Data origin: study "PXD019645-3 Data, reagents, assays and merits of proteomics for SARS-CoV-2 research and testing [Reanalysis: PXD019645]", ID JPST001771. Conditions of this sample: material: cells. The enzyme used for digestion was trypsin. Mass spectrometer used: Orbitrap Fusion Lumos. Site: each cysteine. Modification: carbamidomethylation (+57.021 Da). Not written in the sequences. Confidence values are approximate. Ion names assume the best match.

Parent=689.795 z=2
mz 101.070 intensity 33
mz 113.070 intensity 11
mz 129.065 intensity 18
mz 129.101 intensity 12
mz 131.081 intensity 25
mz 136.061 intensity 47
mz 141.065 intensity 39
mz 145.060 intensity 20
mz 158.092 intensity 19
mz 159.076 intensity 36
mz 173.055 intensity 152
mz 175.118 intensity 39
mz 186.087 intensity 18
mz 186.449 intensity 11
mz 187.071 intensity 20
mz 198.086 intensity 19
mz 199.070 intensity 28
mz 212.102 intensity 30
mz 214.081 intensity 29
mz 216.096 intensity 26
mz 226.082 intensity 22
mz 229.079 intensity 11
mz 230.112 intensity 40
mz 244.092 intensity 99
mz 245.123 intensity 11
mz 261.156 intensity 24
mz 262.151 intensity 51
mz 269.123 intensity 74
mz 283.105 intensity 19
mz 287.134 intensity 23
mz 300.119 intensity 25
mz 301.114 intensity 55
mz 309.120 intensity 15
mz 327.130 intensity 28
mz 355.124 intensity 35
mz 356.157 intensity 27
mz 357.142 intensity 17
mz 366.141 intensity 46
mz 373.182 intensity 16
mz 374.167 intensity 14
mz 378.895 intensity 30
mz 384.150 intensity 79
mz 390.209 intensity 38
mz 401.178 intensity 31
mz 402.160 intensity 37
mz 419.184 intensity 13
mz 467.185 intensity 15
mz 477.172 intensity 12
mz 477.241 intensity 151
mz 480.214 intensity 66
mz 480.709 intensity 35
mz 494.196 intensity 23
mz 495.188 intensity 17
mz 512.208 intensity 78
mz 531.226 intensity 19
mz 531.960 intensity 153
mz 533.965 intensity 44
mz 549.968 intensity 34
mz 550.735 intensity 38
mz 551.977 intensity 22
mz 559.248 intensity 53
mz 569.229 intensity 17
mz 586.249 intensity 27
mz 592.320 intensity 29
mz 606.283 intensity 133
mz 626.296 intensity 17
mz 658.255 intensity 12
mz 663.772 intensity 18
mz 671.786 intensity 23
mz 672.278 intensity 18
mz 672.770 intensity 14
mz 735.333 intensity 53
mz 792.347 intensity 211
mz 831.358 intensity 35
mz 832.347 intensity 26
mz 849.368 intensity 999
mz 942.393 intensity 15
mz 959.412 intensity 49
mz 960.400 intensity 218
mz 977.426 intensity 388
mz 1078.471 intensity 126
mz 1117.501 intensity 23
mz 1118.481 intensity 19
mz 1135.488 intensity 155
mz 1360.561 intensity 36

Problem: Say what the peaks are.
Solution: 175.118 = y1 +R; 262.151 = y2 +S; 390.209 = y3 +Q; 477.241 = y4 +S; 606.283 = y5 +E; 735.333 = y6 +E; 792.347 = y7 +G; 849.368 = y8 +G; 977.426 = y9 +Q; 1078.471 = y10 +T; 1135.488 = y11 +G; 173.055 = b2 +DG; 244.092 = b3 +A; 301.114 = b4 +G; 402.160 = b5 +T; 158.092 = y1-NH3; 245.123 = y2-NH3; 373.182 = y3-NH3; 831.358 = y8-H2O; 832.347 = y8-NH3; 959.412 = y9-H2O; 960.400 = y9-NH3; 480.214 = y9-H2O 2+; 480.709 = y9-NH3 2+; 531.226 = y10-NH3 2+; 1118.481 = y11-NH3; 559.248 = y11-H2O 2+; 226.082 = b3-H2O; 283.105 = b4-H2O; 384.150 = b5-H2O; 512.208 = b6-H2O; 569.229 = b7-H2O; 145.060 = a2; 216.096 = a3; 374.167 = a5; 129.065 = int GA; 131.081 = int GT-CO; 141.065 = int GT-H2O; 159.076 = int GT; 186.087 = int QG; 187.071 = int GE; 212.102 = int TQ-H2O; 230.112 = int TQ; 269.123 = int GTQ-H2O; 287.134 = int GTQ; 101.070 = Q immonium

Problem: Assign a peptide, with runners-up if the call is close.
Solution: DGAGTQGGEESQSR (confident, 99%)

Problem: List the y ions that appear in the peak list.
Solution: y1, y2, y3, y4, y5, y6, y7, y8, y9, y10 and y11.

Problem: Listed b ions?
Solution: b2, b3, b4 and b5.

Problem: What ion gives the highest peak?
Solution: The peak at m/z 849.368 is the ion y8, which here means the last 8 residues (GGEESQSR), charge 1+.

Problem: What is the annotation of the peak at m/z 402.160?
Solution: m/z 402.160, ion b5, the first 5 residues (DGAGT), charge 1+.